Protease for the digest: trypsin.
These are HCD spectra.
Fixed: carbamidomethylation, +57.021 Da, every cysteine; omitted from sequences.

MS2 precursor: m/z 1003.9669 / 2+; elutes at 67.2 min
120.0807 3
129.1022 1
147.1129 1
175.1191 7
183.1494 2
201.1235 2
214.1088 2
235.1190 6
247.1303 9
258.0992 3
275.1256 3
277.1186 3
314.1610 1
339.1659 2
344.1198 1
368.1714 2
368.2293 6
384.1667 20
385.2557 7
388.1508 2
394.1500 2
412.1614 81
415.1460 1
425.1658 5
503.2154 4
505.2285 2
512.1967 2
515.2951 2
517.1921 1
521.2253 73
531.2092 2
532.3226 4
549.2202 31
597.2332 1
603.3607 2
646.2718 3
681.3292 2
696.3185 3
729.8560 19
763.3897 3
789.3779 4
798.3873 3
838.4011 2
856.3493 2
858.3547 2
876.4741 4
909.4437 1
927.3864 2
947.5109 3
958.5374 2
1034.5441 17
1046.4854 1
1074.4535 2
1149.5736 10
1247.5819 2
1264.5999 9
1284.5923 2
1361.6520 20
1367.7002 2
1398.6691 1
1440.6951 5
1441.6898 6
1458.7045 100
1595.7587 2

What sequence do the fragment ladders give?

At charge 2+, a precursor m/z of 1003.9669 gives a neutral mass of 2005.919 Da.

y series, C-terminal residue first, counted from water plus a proton (19.018):
y1 175.1191: +156.1013 = R
y3 385.2557: +210.1366 = a gap that could be L/I + P
y4 532.3226: +147.0669 = F
y5 603.3607: +71.0381 = A
y6 763.3897: +160.0290 = C(+57.02)
y7 876.4741: +113.0844 = L/I
y8 947.5109: +71.0368 = A
y9 1034.5441: +87.0332 = S
y10 1149.5736: +115.0295 = D
y11 1264.5999: +115.0263 = D
y12 1361.6520: +97.0521 = P
y13 1458.7045: +97.0525 = P
y14 1595.7587: +137.0542 = H
From the final y ion to the whole peptide (MH+): 411.17 = a gap of unknown composition

From a start of one proton (1.007), the b ions read from the N-terminal end:
b ion 412.1614: +411.1541 = a gap of unknown composition
b ion 549.2202: +137.0588 = H
b ion 646.2718: +97.0516 = P
b ion 858.3547: +212.0829 = a gap that could be D + P

The steps fix [411.1541 Da]HPPDDSALCAF[210.1366 Da]R, where a mass stands for residues that they leave open. I and L are not distinguished.

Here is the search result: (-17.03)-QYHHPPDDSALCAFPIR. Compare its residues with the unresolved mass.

411.1541 = (-17.03)-QYH (calculated 411.154)
210.1366 = PI (calculated 210.137)
Whole peptide: calculated 2005.910 Da, measured 2005.919.

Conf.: confident
Peak identities: 120.0807 = F immonium, 175.1191 = y1, 235.1190 = internal-HP, 247.1303 = internal-HH-CO, 275.1256 = internal-HH, 368.2293 = y3-NH3, 384.1667 = a3, 385.2557 = y3, 394.1500 = b3-H2O, 412.1614 = b3, 415.1460 = internal-PDDS, 425.1658 = internal-PPDD, 512.1967 = internal-PPDDS, 515.2951 = y4-NH3, 521.2253 = a4, 531.2092 = b4-H2O, 532.3226 = y4, 549.2202 = b4, 603.3607 = y5, 646.2718 = b5, 681.3292 = y12++, 729.8560 = y13++, 763.3897 = y6, 789.3779 = y14-H2O++, 798.3873 = y14++, 858.3547 = b7, 876.4741 = y7, 947.5109 = y8, 1034.5441 = y9, 1149.5736 = y10, 1247.5819 = y11-NH3, 1264.5999 = y11, 1361.6520 = y12, 1440.6951 = y13-H2O, 1441.6898 = y13-NH3, 1458.7045 = y13, 1595.7587 = y14